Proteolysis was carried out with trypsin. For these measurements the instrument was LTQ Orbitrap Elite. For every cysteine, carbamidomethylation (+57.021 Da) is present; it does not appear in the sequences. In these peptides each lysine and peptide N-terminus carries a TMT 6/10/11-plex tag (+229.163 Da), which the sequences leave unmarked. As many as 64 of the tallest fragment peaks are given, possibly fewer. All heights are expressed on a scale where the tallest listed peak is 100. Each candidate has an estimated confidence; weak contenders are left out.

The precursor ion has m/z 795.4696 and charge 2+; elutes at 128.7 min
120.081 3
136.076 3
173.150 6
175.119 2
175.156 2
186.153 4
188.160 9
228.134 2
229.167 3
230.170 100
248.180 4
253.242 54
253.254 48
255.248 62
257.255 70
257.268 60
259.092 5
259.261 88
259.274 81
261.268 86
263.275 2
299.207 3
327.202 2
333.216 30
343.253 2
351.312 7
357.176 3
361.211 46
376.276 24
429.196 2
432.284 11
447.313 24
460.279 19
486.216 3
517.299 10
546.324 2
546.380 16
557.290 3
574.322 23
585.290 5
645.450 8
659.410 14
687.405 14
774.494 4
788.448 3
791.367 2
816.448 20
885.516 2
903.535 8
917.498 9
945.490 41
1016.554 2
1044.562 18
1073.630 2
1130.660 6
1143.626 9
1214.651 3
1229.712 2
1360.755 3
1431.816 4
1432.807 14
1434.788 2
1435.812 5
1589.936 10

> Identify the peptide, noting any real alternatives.
MVGGIEEVVAK 99%

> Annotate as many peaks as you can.
- 228.134: GGI internal
- 230.170: tag ion
- 327.202: VGGI internal
- 333.216: a1
- 357.176: GGIE internal
- 361.211: b1
- 376.276: y1
- 429.196: GIEE internal
- 432.284: a2
- 447.313: y2
- 460.279: b2
- 517.299: b3
- 546.324: a4
- 546.380: y3
- 574.322: b4
- 645.450: y4
- 659.410: a5
- 687.405: b5
- 774.494: y5
- 788.448: a6
- 816.448: b6
- 885.516: y6-H2O
- 903.535: y6
- 917.498: a7
- 945.490: b7
- 1044.562: b8
- 1073.630: y8
- 1130.660: y9
- 1143.626: b9
- 1589.936: precursor

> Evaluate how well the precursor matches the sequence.
Error -1.1 ppm vs. calculated m/z 795.4705.